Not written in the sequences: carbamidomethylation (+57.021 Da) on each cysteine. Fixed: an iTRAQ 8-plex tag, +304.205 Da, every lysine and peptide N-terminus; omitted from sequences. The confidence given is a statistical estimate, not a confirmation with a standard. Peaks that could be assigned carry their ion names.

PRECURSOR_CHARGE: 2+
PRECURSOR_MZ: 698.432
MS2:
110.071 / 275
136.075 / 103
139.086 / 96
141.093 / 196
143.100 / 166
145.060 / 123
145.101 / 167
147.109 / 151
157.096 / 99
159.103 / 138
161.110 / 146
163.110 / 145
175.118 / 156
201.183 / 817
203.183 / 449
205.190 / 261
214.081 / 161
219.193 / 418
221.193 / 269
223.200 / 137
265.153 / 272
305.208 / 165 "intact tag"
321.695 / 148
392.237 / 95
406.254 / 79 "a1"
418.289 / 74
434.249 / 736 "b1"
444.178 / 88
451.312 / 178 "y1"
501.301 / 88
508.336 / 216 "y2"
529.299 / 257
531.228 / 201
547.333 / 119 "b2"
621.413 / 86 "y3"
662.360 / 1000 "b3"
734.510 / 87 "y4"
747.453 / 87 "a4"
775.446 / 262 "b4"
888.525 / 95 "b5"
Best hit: ELDLLGK
ID confidence: 99%
Mods: only the fixed ones; Elemental formula: C49[13C]14H110N14[15N]2O18; Calculated monoisotopic mass: 1394.8594 Da; Intensity explained: 35%; Bonds covered: 6 of 6; Protein match: Uncharacterized protein (PTTT1_LOCUS25444, A0A8J9X4F5)

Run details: The sample is from Phaeodactylum tricornutum. Sample conditions: material: cells. The proteins underwent trypsin digestion. The spectra were recorded on LTQ Orbitrap Velos.